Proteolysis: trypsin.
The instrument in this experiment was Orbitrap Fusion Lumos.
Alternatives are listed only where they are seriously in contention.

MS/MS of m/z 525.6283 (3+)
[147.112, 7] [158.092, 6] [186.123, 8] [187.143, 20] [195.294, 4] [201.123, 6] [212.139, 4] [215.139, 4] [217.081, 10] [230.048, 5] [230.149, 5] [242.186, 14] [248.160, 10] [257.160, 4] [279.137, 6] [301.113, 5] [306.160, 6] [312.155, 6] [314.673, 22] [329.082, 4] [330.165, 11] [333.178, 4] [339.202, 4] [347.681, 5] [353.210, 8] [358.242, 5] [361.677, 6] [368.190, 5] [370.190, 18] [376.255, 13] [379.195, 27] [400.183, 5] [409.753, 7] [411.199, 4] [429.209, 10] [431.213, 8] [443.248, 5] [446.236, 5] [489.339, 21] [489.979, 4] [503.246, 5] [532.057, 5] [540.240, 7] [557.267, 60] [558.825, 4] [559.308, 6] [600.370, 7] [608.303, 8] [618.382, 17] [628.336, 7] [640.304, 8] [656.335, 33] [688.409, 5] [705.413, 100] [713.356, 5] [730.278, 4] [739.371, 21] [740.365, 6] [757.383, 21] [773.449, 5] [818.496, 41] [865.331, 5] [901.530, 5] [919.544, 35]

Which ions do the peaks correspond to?
* 147.112 = y1 +K
* 248.160 = y2 +T
* 376.255 = y3 +K
* 489.339 = y4 +I
* 618.382 = y5 +E
* 705.413 = y6 +S
* 353.210 = y6 2+
* 818.496 = y7 +I
* 409.753 = y7 2+
* 919.544 = y8 +T
* 257.160 = b3 +AGK
* 429.209 = b5 +GD
* 557.267 = b6 +Q
* 279.137 = b6 2+
* 656.335 = b7 +V
* 757.383 = b8 +T
* 379.195 = b8 2+
* 230.149 = y2-H2O
* 358.242 = y3-H2O
* 600.370 = y5-H2O
* 901.530 = y8-H2O
* 411.199 = b5-H2O
* 540.240 = b6-NH3
* 739.371 = b8-H2O
* 370.190 = b8-H2O 2+
* 628.336 = a7
* 186.123 = internal GK
* 187.143 = internal TI-CO
* 201.123 = internal VT
* 215.139 = internal TI
* 217.081 = internal SE
* 242.186 = internal IK
* 301.113 = internal GDQ
* 312.155 = internal ISE-H2O
* 330.165 = internal ISE
* 400.183 = internal GDQV
* 431.213 = internal TISE
* 443.248 = internal ISEI

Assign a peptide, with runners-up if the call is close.
AGKGDQVTISEIKTK
Posterior probability: 0.99

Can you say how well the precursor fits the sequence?
m/z (calc) = 525.6298; error = -2.8 ppm.